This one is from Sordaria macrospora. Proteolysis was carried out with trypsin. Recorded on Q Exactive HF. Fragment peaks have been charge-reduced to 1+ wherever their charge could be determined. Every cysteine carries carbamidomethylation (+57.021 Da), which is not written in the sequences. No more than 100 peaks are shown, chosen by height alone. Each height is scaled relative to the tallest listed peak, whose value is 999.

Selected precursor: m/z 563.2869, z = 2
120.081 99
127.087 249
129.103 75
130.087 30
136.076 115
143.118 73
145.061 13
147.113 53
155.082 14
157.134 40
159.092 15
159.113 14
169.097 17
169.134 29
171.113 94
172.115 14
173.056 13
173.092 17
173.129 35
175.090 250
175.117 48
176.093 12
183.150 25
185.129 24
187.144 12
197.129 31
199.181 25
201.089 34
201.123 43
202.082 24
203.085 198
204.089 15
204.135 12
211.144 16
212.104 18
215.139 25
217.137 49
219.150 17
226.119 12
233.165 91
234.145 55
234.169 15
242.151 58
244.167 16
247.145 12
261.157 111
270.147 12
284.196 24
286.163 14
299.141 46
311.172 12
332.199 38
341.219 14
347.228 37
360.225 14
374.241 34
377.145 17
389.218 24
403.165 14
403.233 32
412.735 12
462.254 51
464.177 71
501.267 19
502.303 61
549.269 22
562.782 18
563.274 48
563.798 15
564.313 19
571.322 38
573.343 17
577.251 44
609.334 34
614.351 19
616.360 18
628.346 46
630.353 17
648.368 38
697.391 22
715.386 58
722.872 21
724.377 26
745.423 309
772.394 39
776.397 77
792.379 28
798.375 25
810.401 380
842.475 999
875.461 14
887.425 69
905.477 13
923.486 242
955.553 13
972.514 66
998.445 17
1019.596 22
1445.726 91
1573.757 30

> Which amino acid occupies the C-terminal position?
K, lysine.

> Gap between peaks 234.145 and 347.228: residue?
The two peaks differ by 113.083; this matches leucine or isoleucine (L/I), residue mass 113.084.

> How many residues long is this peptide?
10 residues in total.

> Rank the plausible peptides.
AMISNFDISK - near certain, 99%

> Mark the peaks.
| m/z | ion |
|---|---|
| 147.113 | y1 |
| 234.145 | y2 |
| 347.228 | y3 |
| 462.254 | y4 |
| 810.401 | y7 |
| 923.486 | y8 |
| 203.085 | b2 |
| 129.103 | y1-H2O |
| 130.087 | y1-NH3 |
| 905.477 | y8-H2O |
| 175.090 | a2 |
| 377.145 | int(NFD) |
| 464.177 | int(SNFD) |
| 120.081 | imm. F |
| 176.093 | a2 isotope |
| 204.089 | b2 isotope |

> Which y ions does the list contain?
y1, y2, y3, y4, y7 and y8.

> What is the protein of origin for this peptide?
NAD-specific glutamate dehydrogenase (SMACR_01896, A0A8S8ZTD9), residues 810 to 819.

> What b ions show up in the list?
b2.